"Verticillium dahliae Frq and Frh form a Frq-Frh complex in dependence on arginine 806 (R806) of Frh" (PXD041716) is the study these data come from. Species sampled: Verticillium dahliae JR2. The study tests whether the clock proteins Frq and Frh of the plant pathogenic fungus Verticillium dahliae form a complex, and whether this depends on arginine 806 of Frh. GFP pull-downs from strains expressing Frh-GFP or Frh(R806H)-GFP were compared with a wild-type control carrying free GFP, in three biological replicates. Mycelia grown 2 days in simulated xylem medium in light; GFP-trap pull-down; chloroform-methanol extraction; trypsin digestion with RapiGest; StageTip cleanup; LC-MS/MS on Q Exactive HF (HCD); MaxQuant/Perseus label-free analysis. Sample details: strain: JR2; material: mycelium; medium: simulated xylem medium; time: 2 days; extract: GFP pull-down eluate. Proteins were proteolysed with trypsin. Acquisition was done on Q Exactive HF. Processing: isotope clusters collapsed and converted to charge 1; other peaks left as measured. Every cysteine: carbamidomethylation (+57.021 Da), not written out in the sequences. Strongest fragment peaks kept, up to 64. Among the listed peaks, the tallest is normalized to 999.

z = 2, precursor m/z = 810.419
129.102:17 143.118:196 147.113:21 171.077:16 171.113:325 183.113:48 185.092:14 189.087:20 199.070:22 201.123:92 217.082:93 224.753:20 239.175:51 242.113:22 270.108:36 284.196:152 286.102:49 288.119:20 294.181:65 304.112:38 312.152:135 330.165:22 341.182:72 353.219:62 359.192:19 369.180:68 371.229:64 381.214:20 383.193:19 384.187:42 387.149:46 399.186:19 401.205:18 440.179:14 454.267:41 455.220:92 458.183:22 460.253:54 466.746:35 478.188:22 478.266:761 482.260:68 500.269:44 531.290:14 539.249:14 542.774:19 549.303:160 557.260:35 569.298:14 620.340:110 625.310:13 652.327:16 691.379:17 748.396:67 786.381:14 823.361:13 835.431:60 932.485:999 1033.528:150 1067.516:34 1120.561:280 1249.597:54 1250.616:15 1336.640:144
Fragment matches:
129.102 → y1-H2O
143.118 → a2
147.113 → y1
171.077 → internal ST-H2O
171.113 → b2
183.113 → internal IS-H2O
185.092 → internal PS
189.087 → internal ST
199.070 → internal SE-H2O
201.123 → internal IS
217.082 → internal SE
242.113 → internal PSG
284.196 → b3
286.102 → internal SES-H2O
294.181 → y2
304.112 → internal SES
330.165 → internal ISE
353.219 → b4-H2O
371.229 → b4
381.214 → y3
384.187 → internal PSGAA
460.253 → y4-H2O
466.746 → y10 2+
478.266 → y4
482.260 → b5-H2O
500.269 → b5
531.290 → y5-H2O
549.303 → y5
569.298 → b6-H2O
620.340 → y6
625.310 → y13 2+
691.379 → y7
748.396 → y8
835.431 → y9
932.485 → y10
1033.528 → y11
1120.561 → y12
1249.597 → y13
1336.640 → y14
Proposed sequence: AVISESTPSGAAAPSFK, high
Modified residues: none
Molecular formula: C71H114N18O25
Share of listed intensity explained: 84%
Bond coverage: 15 of 16
Protein match: Tctex-1 family protein (BJF96_g7085, A0A2J8BXW4)
Position in protein: 53-69
Species: Verticillium dahliae
Neutral mass: 1618.823 Da
Stretches of unproven order: A1-V2